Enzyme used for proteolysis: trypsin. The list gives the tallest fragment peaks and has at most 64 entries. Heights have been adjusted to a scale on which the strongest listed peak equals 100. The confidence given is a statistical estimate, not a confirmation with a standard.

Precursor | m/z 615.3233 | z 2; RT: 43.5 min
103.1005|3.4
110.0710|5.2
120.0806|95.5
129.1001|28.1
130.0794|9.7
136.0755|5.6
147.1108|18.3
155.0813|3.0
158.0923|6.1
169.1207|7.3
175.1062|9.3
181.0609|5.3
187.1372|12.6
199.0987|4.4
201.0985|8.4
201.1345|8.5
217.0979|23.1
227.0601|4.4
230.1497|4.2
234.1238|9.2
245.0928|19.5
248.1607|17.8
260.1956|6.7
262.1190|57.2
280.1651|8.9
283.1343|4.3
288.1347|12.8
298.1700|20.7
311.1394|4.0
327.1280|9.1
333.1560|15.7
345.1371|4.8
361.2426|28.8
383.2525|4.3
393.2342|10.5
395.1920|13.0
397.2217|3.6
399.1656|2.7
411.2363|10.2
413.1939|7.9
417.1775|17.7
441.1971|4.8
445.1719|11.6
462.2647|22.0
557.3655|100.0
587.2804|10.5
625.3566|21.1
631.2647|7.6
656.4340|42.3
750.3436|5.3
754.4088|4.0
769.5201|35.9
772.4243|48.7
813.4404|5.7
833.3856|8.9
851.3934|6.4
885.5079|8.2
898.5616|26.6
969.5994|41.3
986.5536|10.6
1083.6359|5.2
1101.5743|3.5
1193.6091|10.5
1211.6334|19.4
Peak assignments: 147.1108 -> y1 +K, 248.1607 -> y2 +T, 361.2426 -> y3 +L, 625.3566 -> y5 +YT, 772.4243 -> y6 +F, 885.5079 -> y7 +I, 986.5536 -> y8 +T, 1101.5743 -> y9 +D, 345.1371 -> b3 +QDT, 230.1497 -> y2-H2O, 754.4088 -> y6-H2O, 327.1280 -> b3-H2O, 441.1971 -> b4-NH3, 587.2804 -> b5-H2O, 750.3436 -> b6-H2O, 851.3934 -> b7-H2O, 120.0806 -> immonium F, 136.0755 -> immonium Y
Shortlist: {"QDTIFYTLTK": "near certain"}
Mods: none; Mass error: -1.5 ppm; Explained intensity: 30%